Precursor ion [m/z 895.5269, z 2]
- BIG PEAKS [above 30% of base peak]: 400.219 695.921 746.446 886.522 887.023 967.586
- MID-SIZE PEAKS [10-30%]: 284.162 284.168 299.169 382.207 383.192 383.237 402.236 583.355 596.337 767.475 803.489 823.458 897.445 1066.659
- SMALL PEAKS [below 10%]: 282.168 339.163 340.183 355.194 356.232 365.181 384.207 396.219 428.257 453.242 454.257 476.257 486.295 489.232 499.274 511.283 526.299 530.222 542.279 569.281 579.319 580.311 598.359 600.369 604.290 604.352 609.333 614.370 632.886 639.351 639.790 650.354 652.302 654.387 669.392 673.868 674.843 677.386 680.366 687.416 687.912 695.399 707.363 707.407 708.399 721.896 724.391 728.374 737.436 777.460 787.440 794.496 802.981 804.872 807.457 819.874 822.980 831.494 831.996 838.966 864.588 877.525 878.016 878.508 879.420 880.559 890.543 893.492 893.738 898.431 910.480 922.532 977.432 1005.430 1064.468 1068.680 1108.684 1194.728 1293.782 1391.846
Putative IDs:
* QGLTPVQVSILASIVHK [99%]
Modified residues: none
Monoisotopic mass: 1789.0462 Da
Intensity explained: 60%
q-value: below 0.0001
Precursor neutral mass: 1789.039 Da
Fragment annotation: 887.023 precursor-NH3++, 886.522 precursor-H2O++, 695.921 y13++, 400.219 b4+, 746.446 y14++, 967.586 y9+, 299.169 b3+, 382.207 b4-H2O+, 383.192 b4-NH3+, 767.475 y7+, 1066.659 y10+, 583.355 y5+, 803.489 y15++ iso1, 596.337 b6+, 383.237 y3+, 284.168 y2+, 823.458 b8+, 880.559 y8+, 654.387 y6+, 1194.728 y11+, 707.363 b7-NH3+, 831.996 y16++ iso1, 802.981 y15++, 737.436 y14-H2O++, 724.391 b7+, 831.494 y16++, 579.319 b6-NH3+, 511.283 PVQVS internal, 822.980 y16-NH3++, 1293.782 y12+, 910.480 b9+, 687.416 y13-NH3++

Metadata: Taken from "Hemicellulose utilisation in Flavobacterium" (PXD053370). The sample analysed here came from Flavobacterium sp. F52. Conditions of this sample: strain: DSM2064 (UW101); material: whole cells; medium: minimal A medium with xyloglucan. Protease: trypsin. Instrument for these spectra: Orbitrap Fusion.